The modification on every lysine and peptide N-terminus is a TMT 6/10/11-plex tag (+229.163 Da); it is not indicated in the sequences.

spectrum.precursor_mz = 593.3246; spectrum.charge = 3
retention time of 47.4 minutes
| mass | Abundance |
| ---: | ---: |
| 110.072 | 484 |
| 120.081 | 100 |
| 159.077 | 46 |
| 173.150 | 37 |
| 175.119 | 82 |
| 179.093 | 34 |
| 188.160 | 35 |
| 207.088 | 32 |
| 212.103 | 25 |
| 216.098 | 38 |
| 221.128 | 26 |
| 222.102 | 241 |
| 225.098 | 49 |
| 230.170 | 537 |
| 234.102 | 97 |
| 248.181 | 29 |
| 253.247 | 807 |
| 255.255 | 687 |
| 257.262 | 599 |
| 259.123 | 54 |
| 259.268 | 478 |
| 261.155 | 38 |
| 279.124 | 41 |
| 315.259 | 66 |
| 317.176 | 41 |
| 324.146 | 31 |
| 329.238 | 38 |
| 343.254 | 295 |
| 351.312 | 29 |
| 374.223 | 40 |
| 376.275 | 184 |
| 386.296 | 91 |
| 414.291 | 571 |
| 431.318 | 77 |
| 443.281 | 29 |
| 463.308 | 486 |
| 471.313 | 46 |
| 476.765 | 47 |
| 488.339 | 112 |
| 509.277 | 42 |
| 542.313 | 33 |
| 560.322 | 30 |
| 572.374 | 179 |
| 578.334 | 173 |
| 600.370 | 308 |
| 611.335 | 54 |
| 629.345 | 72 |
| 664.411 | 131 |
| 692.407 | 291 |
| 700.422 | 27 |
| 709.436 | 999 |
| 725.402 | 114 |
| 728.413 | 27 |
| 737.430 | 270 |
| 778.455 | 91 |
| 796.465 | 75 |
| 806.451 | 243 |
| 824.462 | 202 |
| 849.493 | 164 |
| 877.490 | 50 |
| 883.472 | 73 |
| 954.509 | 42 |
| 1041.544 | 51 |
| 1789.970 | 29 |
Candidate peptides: {"LAWHSAGTFDSK": "99%"}
Modifications: only the fixed ones
Precursor mass error: -2.5 ppm
Matched intensity: 54%
Cleavages seen: 11 of 11
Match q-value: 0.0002
Precursor neutral mass: 1776.952 Da
Residues the ladder does not order: none
Assignments:
376.275  y1+
463.308  y2+
578.334  y3+
725.402  y4+
883.472  y6+
954.509  y7+
1041.544  y8+
343.254  b1+
414.291  b2+
600.370  b3+
737.430  b4+
824.462  b5+
476.765  b7++
560.322  y3-H2O+
806.451  b5-H2O+
877.490  b6-H2O+
315.259  a1+
386.296  a2+
572.374  a3+
709.436  a4+
796.465  a5+
216.098  internal SAG
110.072  imm H
120.081  imm F
230.170  whole tag

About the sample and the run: The sample is from Lathyrus oleraceus subsp. oleraceus. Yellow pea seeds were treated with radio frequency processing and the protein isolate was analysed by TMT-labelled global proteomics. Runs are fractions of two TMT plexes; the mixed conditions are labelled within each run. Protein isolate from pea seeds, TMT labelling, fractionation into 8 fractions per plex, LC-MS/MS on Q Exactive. Experimental condition: material: seed protein isolate. The sample was digested using trypsin. Acquisition was done on Q Exactive.